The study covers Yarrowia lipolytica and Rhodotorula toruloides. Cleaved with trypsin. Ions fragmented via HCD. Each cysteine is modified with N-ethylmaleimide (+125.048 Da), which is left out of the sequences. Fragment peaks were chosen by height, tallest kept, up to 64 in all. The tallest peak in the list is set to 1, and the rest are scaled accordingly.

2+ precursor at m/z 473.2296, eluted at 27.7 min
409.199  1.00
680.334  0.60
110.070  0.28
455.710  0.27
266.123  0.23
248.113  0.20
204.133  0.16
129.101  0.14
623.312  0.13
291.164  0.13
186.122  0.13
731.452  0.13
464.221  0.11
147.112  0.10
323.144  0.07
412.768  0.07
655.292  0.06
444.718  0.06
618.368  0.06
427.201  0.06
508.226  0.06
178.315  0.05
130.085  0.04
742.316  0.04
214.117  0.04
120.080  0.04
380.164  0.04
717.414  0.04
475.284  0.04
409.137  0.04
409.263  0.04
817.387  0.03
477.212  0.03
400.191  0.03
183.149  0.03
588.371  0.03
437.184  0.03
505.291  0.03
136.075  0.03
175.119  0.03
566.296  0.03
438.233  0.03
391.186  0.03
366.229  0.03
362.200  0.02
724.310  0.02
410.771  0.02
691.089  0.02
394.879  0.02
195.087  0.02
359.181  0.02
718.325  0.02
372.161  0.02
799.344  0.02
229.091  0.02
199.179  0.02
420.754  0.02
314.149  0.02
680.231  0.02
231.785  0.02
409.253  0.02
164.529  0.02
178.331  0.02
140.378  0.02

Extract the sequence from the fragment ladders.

The neutral mass is 944.445 Da for the 2+ precursor at m/z 473.2296.

From the C-terminus, the y series, with water plus one proton (19.018) as its origin:
y1 147.112: +128.094 = K
y2 204.133: +57.021 = G
y3 291.164: +87.031 = S
y4 438.233: +147.069 = F
y? 566.296: +128.063 = maybe Q, or A + G; order not shown
y? 623.312: +57.016 = G
y? 680.334: +57.022 = G
y? 817.387: +137.053 = H
Interval from the last y ion to the full peptide (MH+): 128.06 = maybe Q, or A + G; order not shown

From a start of one proton (1.007), the b ions read from the N-terminal end:
b? 266.123: +265.116 = maybe H + Q; order not shown
b? 323.144: +57.021 = G
b? 380.164: +57.020 = G
b? 437.184: +57.020 = G
b? 508.226: +71.042 = A
b? 655.292: +147.066 = F
b? 742.316: +87.024 = S
b? 799.344: +57.028 = G
From the last b ion to the whole peptide (MH+ - H2O): 128.10 = K

That gives (128.06 Da)HGGGAFSGK; these steps do not settle the rest.

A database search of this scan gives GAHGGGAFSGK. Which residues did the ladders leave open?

Gap 128.06 -> GA (128.059)
Calculated mass 944.446 Da; observed 944.445 Da.

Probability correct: 0.99
Ions assigned:
  110.070 Imm-H
  120.080 Imm-F
  129.101 y1-H2O
  130.085 y1-NH3
  147.112 y1
  186.122 y2-H2O
  195.087 int HG
  204.133 y2
  248.113 b3-H2O
  266.123 b3
  291.164 y3
  323.144 b4
  380.164 b5
  400.191 y9-H2O²⁺
  409.199 y9²⁺
  437.184 b6
  438.233 y4
  444.718 y10²⁺
  464.221 prec-H2O²⁺
  508.226 b7
  566.296 y6
  623.312 y7
  655.292 b8
  680.334 y8
  724.310 b9-H2O
  742.316 b9
  799.344 b10
  817.387 y9